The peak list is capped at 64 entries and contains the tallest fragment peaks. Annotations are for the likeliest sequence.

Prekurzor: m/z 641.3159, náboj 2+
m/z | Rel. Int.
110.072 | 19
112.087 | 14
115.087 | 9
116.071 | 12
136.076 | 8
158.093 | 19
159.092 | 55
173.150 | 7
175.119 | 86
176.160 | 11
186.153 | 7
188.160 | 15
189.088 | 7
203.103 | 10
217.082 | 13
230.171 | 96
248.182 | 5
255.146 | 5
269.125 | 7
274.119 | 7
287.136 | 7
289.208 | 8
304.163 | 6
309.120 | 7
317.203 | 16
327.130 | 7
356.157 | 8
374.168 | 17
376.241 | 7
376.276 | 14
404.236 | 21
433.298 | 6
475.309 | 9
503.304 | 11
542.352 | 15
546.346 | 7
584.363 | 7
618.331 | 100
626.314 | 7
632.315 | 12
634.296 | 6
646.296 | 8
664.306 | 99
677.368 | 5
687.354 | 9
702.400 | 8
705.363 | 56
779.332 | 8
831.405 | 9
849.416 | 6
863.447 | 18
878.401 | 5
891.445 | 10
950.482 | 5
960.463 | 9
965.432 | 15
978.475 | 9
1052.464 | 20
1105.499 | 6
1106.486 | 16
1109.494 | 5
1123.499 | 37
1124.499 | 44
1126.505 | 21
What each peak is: 175.119 = y(1) +R | 304.163 = y(2) +E | 664.306 = y(5) +SWS | 779.332 = y(6) +D | 878.401 = y(7) +V | 965.432 = y(8) +S | 317.203 = b(1) +(tmt)-S | 404.236 = b(2) +S | 503.304 = b(3) +V | 618.331 = b(4) +D | 705.363 = b(5) +S | 891.445 = b(6) +W | 978.475 = b(7) +S | 158.093 = y(1)-NH3 | 287.136 = y(2)-NH3 | 374.168 = y(3)-NH3 | 646.296 = y(5)-H2O | 687.354 = b(5)-H2O | 960.463 = b(7)-H2O | 289.208 = a(1) | 376.241 = a(2) | 475.309 = a(3) | 677.368 = a(5) | 863.447 = a(6) | 950.482 = a(7) | 632.315 = p-H2O²⁺ | 189.088 = internal SE-CO | 217.082 = internal SE | 274.119 = internal SW | 112.087 = immonium R-NH3 | 159.092 = immonium W | 230.171 = tag ion
Peptide call: (tmt)-SSVDSWSER (0.99)
Mods: a TMT 6/10/11-plex tag on the N-terminus | Chemical formula: C51[13C]4H85N14[15N]O20 | Monoisotopic mass: 1280.6200 Da | Error: -2.1 ppm | Matched intensity: 67% | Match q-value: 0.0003 | Organism: Saccharomyces cerevisiae | Neutral mass: 1280.617 Da | Order not shown by the fragments: none

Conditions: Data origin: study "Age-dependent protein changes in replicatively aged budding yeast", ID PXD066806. Organism: Saccharomyces cerevisiae. Sample conditions: strain: BY4743 (diploid); material: isolated nuclei. For digestion, trypsin was used. Note that the instrument was Q Exactive.